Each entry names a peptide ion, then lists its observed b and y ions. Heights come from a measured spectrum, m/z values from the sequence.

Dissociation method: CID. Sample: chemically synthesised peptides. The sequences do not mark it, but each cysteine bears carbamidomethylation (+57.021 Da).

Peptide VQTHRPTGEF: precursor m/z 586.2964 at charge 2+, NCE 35
1006.506 <4> "b9"
944.458 <71> "y8"
877.464 <3> "b8"
843.411 <28> "y7"
820.442 <1> "b7"
706.352 <29> "y6"
622.342 <33> "b5"
550.251 <43> "y5"
536.762 <8> "y9++"
503.757 <100> "b9++"
472.733 <61> "y8++"
466.241 <7> "b4"
453.198 <2> "y4"
439.236 <3> "b8++"
422.209 <12> "y7++"
410.725 <3> "b7++"
329.182 <7> "b3"
311.675 <3> "b5++"
295.129 <2> "y2"
228.134 <11> "b2"

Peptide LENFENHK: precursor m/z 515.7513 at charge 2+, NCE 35
917.411 <5> "y7"
884.390 <13> "b7"
788.369 <100> "y6"
747.331 <1> "b6"
674.326 <38> "y5"
633.288 <4> "b5"
527.257 <22> "y4"
504.245 <10> "b4"
459.209 <19> "y7++"
442.698 <9> "b7++"
398.215 <16> "y3"
394.688 <94> "y6++"
357.177 <8> "b3"
337.666 <5> "y5++"
284.172 <4> "y2"
243.134 <45> "b2"

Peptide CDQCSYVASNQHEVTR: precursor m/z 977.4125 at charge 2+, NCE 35
1779.706 <2> "b15"
1678.658 <6> "b14"
1579.590 <7> "b13"
1550.702 <7> "y13"
1450.547 <7> "b12"
1390.671 <15> "y12"
1313.489 <3> "b11"
1303.639 <16> "y11"
1185.430 <2> "b10"
1140.576 <47> "y10"
1071.387 <2> "b9"
1041.507 <100> "y9"
984.355 <2> "b8"
970.470 <45> "y8"
913.318 <13> "b7"
897.397 <5> "y15++"
883.438 <21> "y7"
839.884 <36> "y14++"
814.249 <7> "b6"
775.854 <7> "y13++"
769.395 <12> "y6"
652.323 <2> "y11++"
651.186 <2> "b5"
641.337 <21> "y5"
564.154 <5> "b4"
504.278 <15> "y4"
404.123 <7> "b3"
375.235 <9> "y3"
276.065 <1> "b2"

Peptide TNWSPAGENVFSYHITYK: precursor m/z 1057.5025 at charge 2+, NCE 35
1967.892 <2> "b17"
1804.829 <6> "b16"
1712.828 <17> "y15"
1703.781 <40> "b15"
1625.796 <99> "y14"
1590.697 <12> "b14"
1528.743 <11> "y13"
1457.706 <33> "y12"
1453.638 <4> "b13"
1400.684 <16> "y11"
1290.575 <3> "b12"
1271.642 <34> "y10"
1203.543 <6> "b11"
1157.599 <14> "y9"
1006.979 <2> "y17++"
984.450 <13> "b17++"
957.406 <5> "b9"
949.957 <59> "y16++"
911.462 <42> "y7"
902.918 <1> "b16++"
856.918 <61> "y15++"
852.394 <2> "b15++"
843.363 <4> "b8"
824.430 <13> "y6"
813.402 <100> "y14++"
764.875 <3> "y13++"
729.357 <4> "y12++"
714.321 <3> "b7"
700.846 <2> "y11++"
661.367 <21> "y5"
657.299 <5> "b6"
636.325 <2> "y10++"
524.308 <13> "y4"
489.209 <9> "b4"
411.224 <17> "y3"
402.177 <3> "b3"

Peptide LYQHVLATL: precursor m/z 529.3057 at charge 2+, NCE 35
944.520 <4> "y8"
926.509 <39> "b8"
825.462 <93> "b7"
781.457 <21> "y7"
754.425 <74> "b6"
653.398 <4> "y6"
641.341 <20> "b5"
542.272 <4> "b4"
516.339 <4> "y5"
472.764 <9> "y8++"
463.758 <100> "b8++"
417.271 <8> "y4"
413.235 <5> "b7++"
405.213 <6> "b3"
377.716 <1> "b6++"
327.203 <2> "y6++"
304.187 <21> "y3"
277.155 <7> "b2"
233.150 <52> "y2"

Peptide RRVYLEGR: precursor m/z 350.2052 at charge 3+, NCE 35
736.399 <6> "y6"
637.330 <8> "y5"
474.267 <60> "y4"
446.754 <63> "y7++"
437.748 <32> "b7++"
412.278 <2> "b3"
409.238 <81> "b6++"
368.703 <13> "y6++"
361.183 <52> "y3"
344.716 <98> "b5++"
319.169 <2> "y5++"
313.210 <4> "b2"
288.174 <9> "b4++"
237.637 <5> "y4++"
232.140 <100> "y2"
206.643 <6> "b3++"
175.119 <9> "y1"
157.108 <14> "b2++"

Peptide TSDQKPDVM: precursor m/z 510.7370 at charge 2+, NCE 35
871.416 <100> "b8"
832.387 <74> "y7"
772.347 <19> "b7"
717.360 <23> "y6"
589.301 <29> "y5"
560.267 <16> "b5"
461.206 <35> "y4"
460.213 <6> "y8++"
436.211 <32> "b8++"
432.173 <29> "b4"
416.697 <13> "y7++"
364.154 <6> "y3"
329.164 <3> "b6++"
304.114 <10> "b3"
249.127 <10> "y2"
189.087 <23> "b2"
150.058 <13> "y1"

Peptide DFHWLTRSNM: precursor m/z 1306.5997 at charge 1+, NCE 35
1191.573 <100> "y9"
1157.549 <7> "b9"
1044.504 <5> "y8"
1043.506 <3> "b8"
956.474 <5> "b7"
907.445 <3> "y7"
800.373 <2> "b6"
721.366 <1> "y6"
699.325 <5> "b5"
586.241 <5> "b4"
400.162 <2> "b3"

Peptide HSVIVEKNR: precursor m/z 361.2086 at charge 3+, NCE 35
665.362 <15> "b6"
645.368 <23> "y5"
546.299 <62> "y4"
536.319 <38> "b5"
472.780 <100> "y8++"
454.253 <23> "b8++"
437.251 <92> "b4"
429.264 <31> "y7++"
417.257 <69> "y3"
397.232 <8> "b7++"
379.730 <15> "y6++"
333.184 <15> "b6++"
324.167 <31> "b3"
323.188 <38> "y5++"
289.162 <38> "y2"
273.653 <15> "y4++"
225.098 <15> "b2"
209.132 <15> "y3++"
175.119 <31> "y1"

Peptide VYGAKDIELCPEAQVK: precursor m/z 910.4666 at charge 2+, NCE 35
1673.820 <7> "b15"
1574.752 <10> "b14"
1557.794 <8> "y14"
1500.773 <2> "y13"
1446.693 <11> "b13"
1429.736 <15> "y12"
1375.656 <21> "b12"
1301.641 <92> "y11"
1246.614 <2> "b11"
1186.614 <57> "y10"
1149.561 <68> "b10"
1073.530 <90> "y9"
989.530 <54> "b9"
944.487 <66> "y8"
876.446 <37> "b8"
860.932 <29> "y15++"
837.414 <14> "b15++"
831.403 <89> "y7"
787.880 <6> "b14++"
779.401 <65> "y14++"
750.890 <16> "y13++"
747.404 <47> "b7"
723.850 <3> "b13++"
715.371 <36> "y12++"
688.332 <3> "b12++"
671.372 <100> "y6"
634.320 <24> "b6"
575.284 <1> "b10++"
574.320 <3> "y5"
537.268 <2> "y9++"
519.293 <9> "b5"
472.747 <1> "y8++"
445.277 <21> "y4"
391.198 <10> "b4"
374.240 <4> "y3"
320.160 <11> "b3"
263.139 <2> "b2"

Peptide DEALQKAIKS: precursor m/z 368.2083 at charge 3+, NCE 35
546.361 <2> "y5"
499.287 <5> "b9++"
494.295 <7> "y9++"
429.774 <100> "y8++"
418.266 <10> "y4"
394.255 <54> "y7++"
347.229 <10> "y3"
343.179 <25> "b6++"
337.713 <12> "y6++"
316.114 <8> "b3"
273.684 <12> "y5++"
245.077 <49> "b2"
234.145 <3> "y2"